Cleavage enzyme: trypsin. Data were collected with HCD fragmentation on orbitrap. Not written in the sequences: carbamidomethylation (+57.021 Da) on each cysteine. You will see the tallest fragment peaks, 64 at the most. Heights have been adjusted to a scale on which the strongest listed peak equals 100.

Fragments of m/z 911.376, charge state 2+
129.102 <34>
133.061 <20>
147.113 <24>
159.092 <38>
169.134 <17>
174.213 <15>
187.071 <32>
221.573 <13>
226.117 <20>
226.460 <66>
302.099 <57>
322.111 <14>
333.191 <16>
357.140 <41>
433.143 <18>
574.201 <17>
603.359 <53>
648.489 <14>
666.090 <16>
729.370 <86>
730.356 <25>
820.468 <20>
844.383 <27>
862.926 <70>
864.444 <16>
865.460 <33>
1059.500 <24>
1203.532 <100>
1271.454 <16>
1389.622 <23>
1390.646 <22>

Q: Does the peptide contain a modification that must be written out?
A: Negative.

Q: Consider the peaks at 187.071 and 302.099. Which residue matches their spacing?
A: The spacing of 115.028 matches aspartate (D), whose residue mass is 115.027.

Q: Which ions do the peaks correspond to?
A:
- y1+, 147.11
- y2+, 333.19
- y6+, 729.37
- y7+, 844.38
- y9+, 1059.50
- y11+, 1203.53
- y12+, 1389.62
- b2+, 187.07
- b3+, 302.10
- b4+, 433.14
- y1-H2O+, 129.10
- imm W, 159.09

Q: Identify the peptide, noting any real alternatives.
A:
1. ADDMWGSTNDPNNAWK (99%)

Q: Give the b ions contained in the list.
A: b2, b3 and b4.

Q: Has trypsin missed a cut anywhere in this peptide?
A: None present.

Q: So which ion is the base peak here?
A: The ion at m/z 1203.532 is y11+, corresponding to the last 11 residues (GSTNDPNNAWK), charge 1+.